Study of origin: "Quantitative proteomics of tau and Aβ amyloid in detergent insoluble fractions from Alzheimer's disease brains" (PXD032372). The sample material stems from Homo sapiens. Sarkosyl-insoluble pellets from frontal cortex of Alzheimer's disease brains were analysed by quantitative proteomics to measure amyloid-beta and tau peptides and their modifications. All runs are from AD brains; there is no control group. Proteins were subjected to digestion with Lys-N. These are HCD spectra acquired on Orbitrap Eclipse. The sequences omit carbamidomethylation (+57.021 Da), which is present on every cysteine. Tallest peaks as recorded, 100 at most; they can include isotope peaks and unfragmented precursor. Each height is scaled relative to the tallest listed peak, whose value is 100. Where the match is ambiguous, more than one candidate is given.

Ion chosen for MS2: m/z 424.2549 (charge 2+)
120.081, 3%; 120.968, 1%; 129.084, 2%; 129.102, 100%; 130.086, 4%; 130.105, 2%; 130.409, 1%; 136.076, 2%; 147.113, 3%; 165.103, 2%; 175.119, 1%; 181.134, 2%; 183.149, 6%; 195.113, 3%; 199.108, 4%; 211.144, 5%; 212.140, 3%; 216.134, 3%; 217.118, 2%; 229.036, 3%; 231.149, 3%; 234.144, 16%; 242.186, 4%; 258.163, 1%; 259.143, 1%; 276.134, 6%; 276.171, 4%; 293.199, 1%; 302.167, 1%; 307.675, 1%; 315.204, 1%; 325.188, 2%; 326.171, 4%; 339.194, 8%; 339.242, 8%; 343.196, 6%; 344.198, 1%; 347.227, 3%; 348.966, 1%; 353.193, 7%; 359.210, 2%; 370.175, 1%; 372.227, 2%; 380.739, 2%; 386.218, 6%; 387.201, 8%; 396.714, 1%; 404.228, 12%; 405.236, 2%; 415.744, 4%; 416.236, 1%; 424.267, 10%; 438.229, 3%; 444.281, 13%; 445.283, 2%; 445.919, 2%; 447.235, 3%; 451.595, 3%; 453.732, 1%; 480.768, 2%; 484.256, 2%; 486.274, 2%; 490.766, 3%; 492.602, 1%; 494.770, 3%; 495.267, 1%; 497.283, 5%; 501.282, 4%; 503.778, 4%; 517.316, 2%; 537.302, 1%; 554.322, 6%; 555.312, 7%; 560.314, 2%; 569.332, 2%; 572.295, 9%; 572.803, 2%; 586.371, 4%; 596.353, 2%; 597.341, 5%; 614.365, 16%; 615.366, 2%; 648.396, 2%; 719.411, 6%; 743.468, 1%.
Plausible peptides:
#1 KFQPLKS: good
Modifications: none
Formula: C40H66N10O10
Mass error: -1.3 ppm
Matched intensity: 31%
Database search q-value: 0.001
From protein: EH domain-containing protein 3 (EHD3, Q9NZN3)
Protein's organism: Homo sapiens
Residues whose order the peaks leave open: K6-S7
Fragment assignments:
Imm-F 120.08
y2-H2O 216.13
y2-NH3 217.12
y2 234.14
b2-H2O 258.16
b2-NH3 259.14
b2 276.17
y3 347.23
b3-H2O 386.22
b3-NH3 387.20
b3 404.23
parent-NH3²⁺ 415.74
y4 444.28
y4 iso1 445.28
b4-NH3 484.26
b4 501.28
y5-NH3 555.31
a5 586.37
b5-H2O 596.35
b5-NH3 597.34
b5 614.37
b5 iso1 615.37
y6 719.41